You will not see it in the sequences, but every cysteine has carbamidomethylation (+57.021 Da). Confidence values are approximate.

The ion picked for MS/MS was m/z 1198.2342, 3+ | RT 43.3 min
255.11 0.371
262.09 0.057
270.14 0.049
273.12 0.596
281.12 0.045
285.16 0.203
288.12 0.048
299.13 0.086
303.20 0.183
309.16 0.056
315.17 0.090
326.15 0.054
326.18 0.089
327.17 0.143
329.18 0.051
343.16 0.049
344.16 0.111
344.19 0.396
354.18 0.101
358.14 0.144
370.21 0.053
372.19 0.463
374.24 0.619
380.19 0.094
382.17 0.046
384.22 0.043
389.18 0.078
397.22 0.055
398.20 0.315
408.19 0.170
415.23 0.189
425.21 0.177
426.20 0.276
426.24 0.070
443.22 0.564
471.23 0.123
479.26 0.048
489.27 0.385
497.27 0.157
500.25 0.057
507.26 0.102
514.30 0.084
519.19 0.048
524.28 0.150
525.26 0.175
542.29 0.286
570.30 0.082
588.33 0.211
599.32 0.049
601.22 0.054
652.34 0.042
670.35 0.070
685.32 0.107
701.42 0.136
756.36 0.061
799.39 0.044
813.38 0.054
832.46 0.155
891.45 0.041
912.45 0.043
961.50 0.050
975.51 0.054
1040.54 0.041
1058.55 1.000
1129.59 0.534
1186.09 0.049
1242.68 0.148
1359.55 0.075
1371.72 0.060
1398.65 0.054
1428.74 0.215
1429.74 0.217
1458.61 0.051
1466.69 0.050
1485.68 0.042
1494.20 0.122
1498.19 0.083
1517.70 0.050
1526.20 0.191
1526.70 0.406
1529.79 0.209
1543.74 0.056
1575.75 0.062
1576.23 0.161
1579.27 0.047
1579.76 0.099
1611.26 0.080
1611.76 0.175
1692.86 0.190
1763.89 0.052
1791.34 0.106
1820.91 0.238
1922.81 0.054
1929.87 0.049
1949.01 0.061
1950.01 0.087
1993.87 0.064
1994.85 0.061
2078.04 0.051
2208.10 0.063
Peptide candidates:
1) GTNVAVGAENM[Oxidation]YYEEKGAYTGEIAPEMLVDAGVK | 99%
Mods: oxidation on M11
Share of listed intensity explained: 77%
Bond coverage: 25 of 33
Protein match: Triosephosphate isomerase (tpiA, C7GDN1)
Position in protein: 56-89
Taxon: Roseburia intestinalis
Neutral mass: 3591.681 Da
Residues whose order the peaks leave open: G1-N3, N10-E14, G32-K34
Interpreted peaks:
m/z 303.20: y3
m/z 374.24: y4
m/z 489.27: y5
m/z 588.33: y6
m/z 701.42: y7
m/z 832.46: y8
m/z 961.50: y9
m/z 1058.55: y10
m/z 1129.59: y11
m/z 1242.68: y12
m/z 1371.72: y13
m/z 1428.74: y14
m/z 1529.79: y15
m/z 1692.86: y16
m/z 1763.89: y17
m/z 1820.91: y18
m/z 1949.01: y19
m/z 2078.04: y20
m/z 1526.20: y28++
m/z 1575.75: y29++
m/z 1611.26: y30++
m/z 273.12: b3
m/z 372.19: b4
m/z 443.22: b5
m/z 542.29: b6
m/z 599.32: b7
m/z 670.35: b8
m/z 799.39: b9
m/z 1040.54: y10-H2O
m/z 1494.20: y28-CH4SO++
m/z 1517.70: y28-NH3++
m/z 1543.74: y29-CH4SO++
m/z 255.11: b3-H2O
m/z 354.18: b4-H2O
m/z 425.21: b5-H2O
m/z 426.20: b5-NH3
m/z 524.28: b6-H2O
m/z 525.26: b6-NH3
m/z 652.34: b8-H2O
m/z 344.19: a4
m/z 415.23: a5
m/z 514.30: a6
m/z 262.09: NM[Oxidation] internal
m/z 285.16: NVA internal
m/z 288.12: TGE internal
m/z 315.17: TNV internal
m/z 343.16: VDAG internal
m/z 358.14: PEM internal
m/z 384.22: NVAV internal
m/z 471.23: PEML internal
m/z 570.30: PEMLV internal
m/z 685.32: PEMLVD internal
m/z 1429.74: y14 isotope
m/z 1526.70: y28++ isotope
m/z 1576.23: y29++ isotope
m/z 1611.76: y30++ isotope
m/z 1950.01: y19 isotope

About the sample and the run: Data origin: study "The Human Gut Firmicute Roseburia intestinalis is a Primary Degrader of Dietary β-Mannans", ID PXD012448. Species sampled: Roseburia intestinalis L1-82. Proteolysis: trypsin. Run on Q Exactive, fragmented with HCD.